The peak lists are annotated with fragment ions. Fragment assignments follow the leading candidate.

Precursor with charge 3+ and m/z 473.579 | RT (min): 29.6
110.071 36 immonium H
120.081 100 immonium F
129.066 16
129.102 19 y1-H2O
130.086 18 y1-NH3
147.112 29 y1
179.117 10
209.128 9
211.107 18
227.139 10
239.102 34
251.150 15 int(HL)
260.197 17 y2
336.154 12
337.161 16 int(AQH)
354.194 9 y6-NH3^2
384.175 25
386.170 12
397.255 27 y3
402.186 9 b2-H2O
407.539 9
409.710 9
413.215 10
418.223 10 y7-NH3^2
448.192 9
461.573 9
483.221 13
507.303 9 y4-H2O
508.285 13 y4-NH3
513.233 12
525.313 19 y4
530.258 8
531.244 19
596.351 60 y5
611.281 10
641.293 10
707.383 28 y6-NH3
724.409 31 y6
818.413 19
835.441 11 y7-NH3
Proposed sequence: K[Hex]EFQQAQHLK, probability 90%
Intensity explained: 63%
Backbone bonds with an ion: 6 of 9
Measured neutral mass: 1417.715 Da
Residues the ladder does not order: K1-Q4

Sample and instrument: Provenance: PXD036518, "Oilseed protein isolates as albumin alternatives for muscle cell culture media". Sample conditions: organism: Brassica napus; material: rapeseed protein isolate; extract: alkaline extraction, acid precipitation, soluble at pH 7.2, ultrafiltration 3 kDa. Digestion of the proteins employed trypsin. Fragment spectra were generated by HCD and measured on Orbitrap Exploris 480.